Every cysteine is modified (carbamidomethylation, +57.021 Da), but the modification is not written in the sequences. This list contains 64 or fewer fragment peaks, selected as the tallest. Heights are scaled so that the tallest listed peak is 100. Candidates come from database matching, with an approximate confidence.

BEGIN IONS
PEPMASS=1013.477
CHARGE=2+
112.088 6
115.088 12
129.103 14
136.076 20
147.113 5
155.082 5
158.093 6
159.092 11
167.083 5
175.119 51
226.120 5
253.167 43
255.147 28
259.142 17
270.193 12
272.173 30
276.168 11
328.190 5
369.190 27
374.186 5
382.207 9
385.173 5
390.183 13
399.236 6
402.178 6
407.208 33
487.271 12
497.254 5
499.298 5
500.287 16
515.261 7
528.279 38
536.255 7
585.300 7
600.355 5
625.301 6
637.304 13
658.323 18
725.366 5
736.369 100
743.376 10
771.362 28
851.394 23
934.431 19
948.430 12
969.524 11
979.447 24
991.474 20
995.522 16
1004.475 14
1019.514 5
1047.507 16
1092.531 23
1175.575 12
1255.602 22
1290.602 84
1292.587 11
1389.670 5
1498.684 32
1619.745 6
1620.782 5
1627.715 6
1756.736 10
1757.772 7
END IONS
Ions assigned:
immonium R-NH3 112.088
immonium Y 136.076
y1-NH3 158.093
y1 175.119
b2-NH3 253.167
y2-NH3 259.142
b2 270.193
y2 276.168
b3-NH3 382.207
y3-NH3 390.183
b3 399.236
y3 407.208
a4 500.287
b9-H2O^2 515.261
b4 528.279
y4 536.255
b5 585.300
b6-NH3 625.301
y5 637.304
y6 736.369
b7 771.362
y7 851.394
b8 934.431
y16-NH3^2 948.430
y8 979.447
parent-H2O^2 1004.475
a9 1019.514
b9 1047.507
y9 1092.531
b10 1175.575
y10 1255.602
b11 1290.602
b12 1389.670
y13 1498.684
b14 1619.745
y14 1627.715
Proposed sequence: LREEGGEYIQDVTEMTR
How sure: very strong
Mods: none
Theoretical neutral mass: 2024.9473 Da
Backbone bonds with an ion: 14 of 16
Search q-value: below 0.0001
Residues whose order the peaks leave open: L1-R2, G6-E7

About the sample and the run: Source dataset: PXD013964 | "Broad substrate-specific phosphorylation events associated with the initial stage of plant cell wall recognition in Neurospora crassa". The sample derives from Neurospora crassa. Conditions of this sample: strain: FGSC 2489; genotype: wild type; medium: Vogel's salts, pre-grown on 2% sucrose; treatment: cellobiose; dose: 0.5%; time: 2 minute. Protease for the digest: trypsin. The instrument in this experiment was Q Exactive.